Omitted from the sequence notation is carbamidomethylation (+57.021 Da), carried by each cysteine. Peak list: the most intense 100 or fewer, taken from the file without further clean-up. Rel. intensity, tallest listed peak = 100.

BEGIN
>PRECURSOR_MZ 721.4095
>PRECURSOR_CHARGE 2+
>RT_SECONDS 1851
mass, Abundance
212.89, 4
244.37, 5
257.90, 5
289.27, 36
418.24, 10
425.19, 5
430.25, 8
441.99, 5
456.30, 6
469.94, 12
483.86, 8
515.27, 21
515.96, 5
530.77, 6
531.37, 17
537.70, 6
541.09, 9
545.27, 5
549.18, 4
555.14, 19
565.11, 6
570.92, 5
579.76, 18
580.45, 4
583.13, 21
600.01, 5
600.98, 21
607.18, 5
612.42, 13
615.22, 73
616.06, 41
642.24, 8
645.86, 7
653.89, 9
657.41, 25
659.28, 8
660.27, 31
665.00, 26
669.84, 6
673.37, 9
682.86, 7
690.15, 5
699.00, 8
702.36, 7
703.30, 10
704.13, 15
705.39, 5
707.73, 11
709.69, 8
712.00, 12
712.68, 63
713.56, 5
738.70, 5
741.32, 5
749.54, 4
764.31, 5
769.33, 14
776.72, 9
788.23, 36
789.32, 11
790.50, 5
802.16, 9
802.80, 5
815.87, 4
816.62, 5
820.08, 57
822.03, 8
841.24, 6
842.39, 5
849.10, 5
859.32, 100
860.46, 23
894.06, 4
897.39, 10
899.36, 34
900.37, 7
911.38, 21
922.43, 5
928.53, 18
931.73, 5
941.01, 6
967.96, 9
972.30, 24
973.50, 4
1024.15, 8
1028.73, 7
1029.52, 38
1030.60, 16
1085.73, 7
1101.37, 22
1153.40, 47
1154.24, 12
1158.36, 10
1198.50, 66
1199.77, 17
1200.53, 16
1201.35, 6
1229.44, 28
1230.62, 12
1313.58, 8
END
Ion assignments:
y2: 289.27
y3: 418.24
y4: 531.37
y5: 660.27
y6: 788.23
y7: 859.32
y7++: 430.25
y8: 972.30
y9: 1029.52
y9++: 515.27
y10: 1158.36
y10++: 579.76
y11: 1229.44
y11++: 615.22
y12++: 665.00
b2: 212.89
b5: 469.94
b6: 583.13
b9: 911.38
b11: 1153.40
y5-H2O: 642.24
y7-H2O: 841.24
b6-H2O: 565.11
b8-H2O: 764.31
a5: 441.99
p-H2O++: 712.68
y6 isotope: 789.32
y7 isotope: 860.46
y8 isotope: 973.50
y9 isotope: 1030.60
b11 isotope: 1154.24
y11 isotope: 1230.62
Match: LVAEGIAKQ[Deamidated]LENR
Confidence in the match: confident
Mods: deamidation on Q9; Explained intensity: 51%; Cleavages seen: 11 of 12; From protein: Small ribosomal subunit protein uS3 (rpsC, A0A2T5IP89); Measured neutral mass: 1440.804 Da; Residues the ladder does not order: N12-R13

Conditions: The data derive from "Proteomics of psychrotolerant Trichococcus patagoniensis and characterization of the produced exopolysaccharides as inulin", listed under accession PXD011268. Derived from Trichococcus patagoniensis. The sample: strain: DSM 18806T; material: cells; treatment: growth at 0 °C; extract: French press lysate, in-gel tryptic digest; fraction: gel slice d. The digesting enzyme was trypsin. Instrument used: LTQ Orbitrap. Fragmentation used: CID. MS2 resolution: low (0.5 m/z tolerance).